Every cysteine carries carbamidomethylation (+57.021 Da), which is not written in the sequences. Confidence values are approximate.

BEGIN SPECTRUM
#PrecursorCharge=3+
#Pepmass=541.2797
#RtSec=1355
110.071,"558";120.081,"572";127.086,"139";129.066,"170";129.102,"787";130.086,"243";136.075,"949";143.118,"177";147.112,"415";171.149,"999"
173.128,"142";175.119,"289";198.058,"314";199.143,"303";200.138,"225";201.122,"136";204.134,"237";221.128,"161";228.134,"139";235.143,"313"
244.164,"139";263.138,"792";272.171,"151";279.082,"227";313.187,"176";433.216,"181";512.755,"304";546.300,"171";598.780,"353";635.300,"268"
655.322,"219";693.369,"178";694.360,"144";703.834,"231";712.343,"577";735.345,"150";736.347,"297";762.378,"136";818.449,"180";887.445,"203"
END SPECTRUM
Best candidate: VVNLGDHGHFLSNGR
Estimated probability: 99%
PTMs: none; Molecular formula: C70H108N24O21; Mass error: +3.2 ppm; Intensity explained: 48%; Bond coverage: 9 of 14; Cleavage: one end was not made by the enzyme
Matched peaks: 175.119 [y(1)], 433.216 [y(4)], 546.300 [y(5)], 693.369 [y(6)], 887.445 [y(8)], 512.755 [y(9)++], 598.780 [y(11)++], 655.322 [y(12)++], 712.343 [y(13)++], 199.143 [b(2)], 313.187 [b(3)], 703.834 [y(13)-NH3++], 171.149 [a(2)], 173.128 [int LS-CO], 200.138 [int NL-CO], 201.122 [int LS], 228.134 [int NL], 110.071 [imm H], 120.081 [imm F]

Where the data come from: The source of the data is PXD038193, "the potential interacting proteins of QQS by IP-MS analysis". The sample comes from Arabidopsis thaliana. The sample: material: anthers; time: flower stage 12-15; genotype: QQS overexpression (35S:QQS-Flag); extract: anti-FLAG immunoprecipitation. Enzyme used for proteolysis: trypsin. Which instrument and fragmentation? LTQ and HCD.